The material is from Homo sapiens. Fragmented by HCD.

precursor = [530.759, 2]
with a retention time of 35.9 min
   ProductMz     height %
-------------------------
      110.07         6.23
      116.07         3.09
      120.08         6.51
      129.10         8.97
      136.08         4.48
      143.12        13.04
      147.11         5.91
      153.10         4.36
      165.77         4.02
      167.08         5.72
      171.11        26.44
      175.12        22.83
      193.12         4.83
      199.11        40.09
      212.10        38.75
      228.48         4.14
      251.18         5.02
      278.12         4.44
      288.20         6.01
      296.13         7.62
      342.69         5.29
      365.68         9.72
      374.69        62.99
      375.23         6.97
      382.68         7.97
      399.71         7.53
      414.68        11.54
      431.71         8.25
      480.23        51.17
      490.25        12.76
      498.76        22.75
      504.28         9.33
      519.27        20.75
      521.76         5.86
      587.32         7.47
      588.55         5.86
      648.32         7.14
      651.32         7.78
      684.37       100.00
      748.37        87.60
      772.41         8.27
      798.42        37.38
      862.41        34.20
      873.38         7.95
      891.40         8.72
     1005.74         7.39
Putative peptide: TPNPM[Oxidation]ESLR (99%)
Mods: oxidation on M5
Calculated monoisotopic mass: 1059.5019 Da
Backbone bonds with an ion: 8 of 8
Protein's organism: Homo sapiens
Precursor neutral mass: 1059.503 Da
Peak assignments: a2 at 171.11; y1 at 175.12; b2 at 199.11; int PN at 212.10; y2 at 288.20; b3-17 at 296.13; y6-64^2 at 342.69; y6-18^2 at 365.68; y6^2 at 374.69; y3 at 375.23; y7-64^2 at 399.71; y7^2 at 431.71; y8^2 at 480.23; p-64^2 at 498.76; y4 at 504.28; y5-64 at 587.32; y5 at 651.32; y6-64 at 684.37; y6 at 748.37; y7 at 862.41